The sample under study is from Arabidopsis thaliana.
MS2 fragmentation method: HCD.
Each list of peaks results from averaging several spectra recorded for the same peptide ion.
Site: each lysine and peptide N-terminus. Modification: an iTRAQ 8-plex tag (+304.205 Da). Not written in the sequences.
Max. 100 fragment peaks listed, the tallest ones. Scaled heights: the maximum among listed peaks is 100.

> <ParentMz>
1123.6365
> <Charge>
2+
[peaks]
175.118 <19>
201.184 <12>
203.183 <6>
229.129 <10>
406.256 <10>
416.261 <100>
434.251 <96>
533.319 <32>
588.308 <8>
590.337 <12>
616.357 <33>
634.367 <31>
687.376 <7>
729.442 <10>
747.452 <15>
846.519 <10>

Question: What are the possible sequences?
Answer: EVTIVNTGTVLQVGDGIAR, probability 0.99

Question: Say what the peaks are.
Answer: y1 = 175.118, y2-NH3 = 229.129, a1 = 406.256, y4 = 416.261, b1 = 434.251, b2 = 533.319, y6 = 588.308, b3-H2O = 616.357, b3 = 634.367, y7 = 687.376, b4-H2O = 729.442, b4 = 747.452, b5 = 846.519

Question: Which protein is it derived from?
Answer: ATP synthase subunit alpha, chloroplastic (atpA, P56757), residues 23 to 41.

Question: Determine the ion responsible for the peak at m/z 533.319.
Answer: m/z 533.319 = b2; the first 2 residues (EV), charge 1+.

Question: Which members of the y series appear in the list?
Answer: y1, y4, y6 and y7.

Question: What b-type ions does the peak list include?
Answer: b1, b2, b3, b4 and b5.